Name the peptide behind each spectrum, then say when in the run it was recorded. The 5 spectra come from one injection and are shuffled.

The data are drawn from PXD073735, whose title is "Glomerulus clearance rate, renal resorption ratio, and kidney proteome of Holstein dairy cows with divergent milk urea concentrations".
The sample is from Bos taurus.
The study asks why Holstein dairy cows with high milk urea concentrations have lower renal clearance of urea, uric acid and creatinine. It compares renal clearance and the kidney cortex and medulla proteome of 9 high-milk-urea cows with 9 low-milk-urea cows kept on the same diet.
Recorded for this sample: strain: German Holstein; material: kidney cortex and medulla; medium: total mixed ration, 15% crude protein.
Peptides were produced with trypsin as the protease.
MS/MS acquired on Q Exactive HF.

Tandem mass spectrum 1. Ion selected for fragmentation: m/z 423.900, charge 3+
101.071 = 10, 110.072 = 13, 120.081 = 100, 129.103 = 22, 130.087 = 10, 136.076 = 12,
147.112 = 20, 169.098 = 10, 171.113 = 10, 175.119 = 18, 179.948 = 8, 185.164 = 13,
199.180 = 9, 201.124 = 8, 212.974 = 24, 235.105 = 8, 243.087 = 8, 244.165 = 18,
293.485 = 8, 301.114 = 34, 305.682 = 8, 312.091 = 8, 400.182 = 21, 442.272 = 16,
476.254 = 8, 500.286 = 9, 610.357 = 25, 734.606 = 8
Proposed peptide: DGQVIFPAPTPK
Assignment confidence: 99%
Marked peaks: 120.081 (immonium F), 301.114 (b3+), 610.357 (y6+), 129.103 (y1-H2O+), 400.182 (b4+), 147.112 (y1+), 244.165 (y2+), 442.272 (y4+), 130.087 (y1-NH3+), 169.098 (internal PA), 101.071 (immonium Q), 305.682 (y6++)
RT (min): 53.4

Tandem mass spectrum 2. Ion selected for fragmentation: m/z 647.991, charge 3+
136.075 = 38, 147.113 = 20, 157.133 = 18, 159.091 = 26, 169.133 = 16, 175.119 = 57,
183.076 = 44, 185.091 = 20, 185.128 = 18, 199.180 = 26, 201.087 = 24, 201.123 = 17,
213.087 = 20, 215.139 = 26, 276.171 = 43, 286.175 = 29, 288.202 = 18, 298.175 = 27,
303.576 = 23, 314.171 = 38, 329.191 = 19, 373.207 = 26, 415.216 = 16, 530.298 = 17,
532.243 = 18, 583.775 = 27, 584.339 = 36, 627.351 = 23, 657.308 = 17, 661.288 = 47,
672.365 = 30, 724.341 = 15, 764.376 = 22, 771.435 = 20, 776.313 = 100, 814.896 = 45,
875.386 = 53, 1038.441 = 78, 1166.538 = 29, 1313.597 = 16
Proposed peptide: [Acetyl]-SALTTLFKYVDENQDR
Assignment confidence: 99%
Marked peaks: 776.313 (y6+), 1038.441 (y8+), 175.119 (y1+), 875.386 (y7+), 661.288 (y5+), 814.896 (y13++), 183.076 (b2-H2O+), 276.171 (internal FK), 136.075 (immonium Y), 314.171 (b3+), 1166.538 (y9+), 286.175 (a3+), 583.775 (y9++), 215.139 (internal LT), 201.087 (b2+), 764.376 (y12++), 157.133 (internal AL-CO), 532.243 (y4+), 185.128 (internal AL), 657.308 (y10++), 1313.597 (y10+), 415.216 (b4+)
RT (min): 82.1

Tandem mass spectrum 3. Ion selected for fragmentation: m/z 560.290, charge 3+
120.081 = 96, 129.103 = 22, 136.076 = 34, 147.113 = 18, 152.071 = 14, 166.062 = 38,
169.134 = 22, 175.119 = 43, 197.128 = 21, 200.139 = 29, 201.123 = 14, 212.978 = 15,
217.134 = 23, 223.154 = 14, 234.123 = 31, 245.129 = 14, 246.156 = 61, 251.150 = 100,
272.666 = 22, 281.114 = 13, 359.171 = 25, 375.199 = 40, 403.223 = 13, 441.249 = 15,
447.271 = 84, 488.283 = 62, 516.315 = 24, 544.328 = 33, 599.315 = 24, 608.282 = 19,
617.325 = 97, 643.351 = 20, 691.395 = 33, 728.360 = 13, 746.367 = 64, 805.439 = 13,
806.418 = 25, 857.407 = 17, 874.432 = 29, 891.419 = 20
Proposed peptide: IHPVPFNQEELEAR
Assignment confidence: 99%
Marked peaks: 251.150 (b2+), 617.325 (y5+), 120.081 (immonium F), 447.271 (b4+), 746.367 (y6+), 488.283 (y4+), 246.156 (y2+), 175.119 (y1+), 375.199 (y3+), 544.328 (b5+), 691.395 (b6+), 874.432 (y7+), 359.171 (internal PFN), 599.315 (y5-H2O+), 217.134 (internal PF-CO), 169.134 (internal PV-CO), 272.666 (b5++), 197.128 (internal PV), 608.282 (y10-NH3++), 857.407 (y7-NH3+), 441.249 (internal PVPF), 245.129 (internal PF), 223.154 (a2+), 728.360 (y6-H2O+), 403.223 (b7++), 805.439 (b7+)
RT (min): 45.2

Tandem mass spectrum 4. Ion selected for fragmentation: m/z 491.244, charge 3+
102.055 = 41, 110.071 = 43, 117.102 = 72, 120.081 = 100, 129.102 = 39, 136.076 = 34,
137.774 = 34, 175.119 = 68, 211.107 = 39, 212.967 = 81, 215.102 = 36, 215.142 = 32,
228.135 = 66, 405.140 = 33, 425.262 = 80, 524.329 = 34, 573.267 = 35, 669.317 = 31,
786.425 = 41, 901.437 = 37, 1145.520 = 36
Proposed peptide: VQVDEDDFVHIR
Assignment confidence: 99%
Marked peaks: 120.081 (immonium F), 425.262 (y3+), 175.119 (y1+), 228.135 (b2+), 110.071 (immonium H), 786.425 (y6+), 102.055 (immonium E), 211.107 (b2-NH3+), 215.102 (internal VD), 1145.520 (y9+), 573.267 (y9++), 524.329 (y4+)
RT (min): 57.0

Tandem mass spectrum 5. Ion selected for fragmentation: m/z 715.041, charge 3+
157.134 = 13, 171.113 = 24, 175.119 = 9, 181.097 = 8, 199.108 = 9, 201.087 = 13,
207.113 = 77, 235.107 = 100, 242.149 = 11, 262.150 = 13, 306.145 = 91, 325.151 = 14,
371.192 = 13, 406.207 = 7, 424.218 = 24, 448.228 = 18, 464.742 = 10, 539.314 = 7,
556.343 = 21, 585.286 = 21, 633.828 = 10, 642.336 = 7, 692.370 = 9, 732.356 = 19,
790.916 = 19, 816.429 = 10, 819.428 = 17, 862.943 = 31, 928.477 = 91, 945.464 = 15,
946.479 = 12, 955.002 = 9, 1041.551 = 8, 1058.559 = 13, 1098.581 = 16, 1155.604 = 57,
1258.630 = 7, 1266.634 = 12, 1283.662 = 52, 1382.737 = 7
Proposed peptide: AYAISGPTVQGGLPVFHWSR
Assignment confidence: 99%
Marked peaks: 235.107 (b2+), 928.477 (y7+), 306.145 (b3+), 207.113 (a2+), 1155.604 (y10+), 1283.662 (y11+), 862.943 (y16++), 171.113 (internal GL), 585.286 (y4+), 732.356 (y5+), 790.916 (y14++), 448.228 (y3+), 819.428 (y15++), 1098.581 (y9+), 262.150 (y2+), 1266.634 (y11-NH3+), 464.742 (y7++), 633.828 (y11-NH3++), 175.119 (y1+), 955.002 (y18++), 199.108 (internal PT), 181.097 (internal PT-H2O), 1041.551 (y8+), 642.336 (y11++), 1382.737 (y12+)
RT (min): 69.7